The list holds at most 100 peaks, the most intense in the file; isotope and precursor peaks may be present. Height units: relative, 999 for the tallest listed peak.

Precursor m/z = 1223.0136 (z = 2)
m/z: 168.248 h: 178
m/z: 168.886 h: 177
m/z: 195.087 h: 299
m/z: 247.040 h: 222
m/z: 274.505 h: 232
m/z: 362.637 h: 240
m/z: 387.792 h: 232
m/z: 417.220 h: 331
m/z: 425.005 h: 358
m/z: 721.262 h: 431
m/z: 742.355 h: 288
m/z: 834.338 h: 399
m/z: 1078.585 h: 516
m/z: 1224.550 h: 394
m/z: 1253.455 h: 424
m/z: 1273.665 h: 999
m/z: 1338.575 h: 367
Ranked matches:
#1 GHDM[+15.9949]TYIC[+57.0215]LDNENYANTGGQR	very likely
Modified residues: oxidation on M4 and carbamidomethylation on C8 | Mass error: +0.2 ppm | Matched intensity: 30% | Observed mass: 2444.013 Da | Residues whose order the peaks leave open: G1-H2, D3-Y6, C8-L9, D10-T17, G18-R21
Peak identities:
ion	m/z
y4	417.220
y12	1338.575
b2	195.087
b6	721.262
b7	834.338

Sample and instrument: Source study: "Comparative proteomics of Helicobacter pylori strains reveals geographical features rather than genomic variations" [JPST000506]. Sample details: organism: Helicobacter pylori. Digested with trypsin.